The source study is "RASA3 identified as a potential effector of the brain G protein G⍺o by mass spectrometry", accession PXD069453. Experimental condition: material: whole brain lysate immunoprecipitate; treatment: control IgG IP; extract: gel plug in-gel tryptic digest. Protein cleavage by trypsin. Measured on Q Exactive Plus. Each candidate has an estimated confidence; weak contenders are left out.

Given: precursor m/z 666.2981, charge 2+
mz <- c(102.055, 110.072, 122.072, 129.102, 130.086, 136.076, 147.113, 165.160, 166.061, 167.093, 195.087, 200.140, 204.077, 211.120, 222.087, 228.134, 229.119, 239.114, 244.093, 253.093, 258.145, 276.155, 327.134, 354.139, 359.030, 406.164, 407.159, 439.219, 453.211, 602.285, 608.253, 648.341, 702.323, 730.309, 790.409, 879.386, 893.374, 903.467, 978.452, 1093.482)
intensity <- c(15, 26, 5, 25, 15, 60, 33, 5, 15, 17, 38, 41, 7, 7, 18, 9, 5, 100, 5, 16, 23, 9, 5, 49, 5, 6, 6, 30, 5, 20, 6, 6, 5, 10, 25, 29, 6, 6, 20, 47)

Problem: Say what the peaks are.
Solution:
ion	m/z
b2	239.114
imm. Y	136.076
b3	354.139
y9	1093.482
y1	147.113
y3	439.219
y7	879.386
imm. H	110.072
y1-H2O	129.102
y2-H2O	258.145
y4	602.285
y8	978.452
int(HD)	253.093
imm. E	102.055
y1-NH3	130.086
b7	730.309
y2	276.155
a2	211.120
b8	893.374
int(YY)	327.134
a7	702.323
b4	453.211

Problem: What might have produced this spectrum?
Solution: THDVGGYYYEK (near certain)

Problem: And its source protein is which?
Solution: Microtubule-associated protein 1B (Map1b, P14873), residues 1894 to 1904.

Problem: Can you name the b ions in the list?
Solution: b2, b3, b4, b7 and b8.

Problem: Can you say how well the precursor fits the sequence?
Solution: Theoretical m/z = 666.2988, thus error = -1.0 ppm.